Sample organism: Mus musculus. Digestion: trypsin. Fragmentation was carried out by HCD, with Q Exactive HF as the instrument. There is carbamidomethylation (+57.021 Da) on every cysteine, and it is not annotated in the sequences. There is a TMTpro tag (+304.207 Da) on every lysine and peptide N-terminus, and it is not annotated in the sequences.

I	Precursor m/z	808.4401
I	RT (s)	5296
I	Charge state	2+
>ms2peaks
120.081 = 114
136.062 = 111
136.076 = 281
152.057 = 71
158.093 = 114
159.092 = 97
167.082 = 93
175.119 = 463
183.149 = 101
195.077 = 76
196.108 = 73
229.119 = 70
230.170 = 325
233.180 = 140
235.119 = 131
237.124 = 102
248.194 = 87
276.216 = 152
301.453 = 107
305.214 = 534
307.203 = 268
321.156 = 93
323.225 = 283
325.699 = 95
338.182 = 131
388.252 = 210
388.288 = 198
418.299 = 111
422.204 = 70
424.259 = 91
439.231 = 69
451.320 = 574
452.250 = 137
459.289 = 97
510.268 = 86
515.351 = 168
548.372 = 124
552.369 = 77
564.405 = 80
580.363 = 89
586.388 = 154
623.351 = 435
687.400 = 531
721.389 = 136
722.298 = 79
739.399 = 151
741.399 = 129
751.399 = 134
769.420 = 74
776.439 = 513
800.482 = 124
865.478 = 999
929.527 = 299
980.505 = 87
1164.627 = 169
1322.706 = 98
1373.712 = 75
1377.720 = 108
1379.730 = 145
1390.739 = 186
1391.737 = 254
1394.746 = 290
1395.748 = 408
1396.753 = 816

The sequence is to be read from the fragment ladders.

The uncharged mass of the precursor at m/z 808.4401 (2+) is 1614.866 Da.

The y ions, taken from the C-terminus, build up from water plus a proton (19.018):
y1 175.119: +156.101 = R
y2 338.182: +163.063 = Y
y3 439.231: +101.049 = T
y4 510.268: +71.037 = A
y5 623.351: +113.083 = L/I
y7 865.478: +242.127 = possibly E + L/I (order not shown)
y8 980.505: +115.027 = D
y10 1164.627: +184.122 = possibly A + L/I (order not shown)
What is left from the last y ion to MH+: 451.25 = M(+15.99) with the terminal +304.21

From a start of one proton (1.007), the b ions read from the N-terminal end:
b1 452.250: +451.243 = M(+15.99) with the terminal +304.21
b? 751.399: +299.149 = possibly L/I + W (order not shown)

Putting the steps together: M[Oxidation][184.122]D[242.127]LATYR. This is not a full sequence. Mass does not tell L from I, so L stands for either.

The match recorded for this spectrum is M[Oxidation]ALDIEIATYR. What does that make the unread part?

AL accounts for the 184.122 gap (calc. 184.121).
IE accounts for the 242.127 gap (calc. 242.127).
Whole peptide: calculated 1614.861 Da, measured 1614.866.

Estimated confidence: 99%
Peaks accounted for: 865.478 y7, 305.214 intact tag, 687.400 b4-CH4SO, 776.439 precursor-CH4SO++, 175.119 y1, 623.351 y5, 929.527 b6-CH4SO, 136.076 immonium Y, 1164.627 y10, 452.250 b1, 751.399 b4, 338.182 y2, 800.482 b5-CH4SO, 158.093 y1-NH3, 459.289 b2-CH4SO, 321.156 y2-NH3, 424.259 a1, 980.505 y8, 510.268 y4, 422.204 y3-NH3, 439.231 y3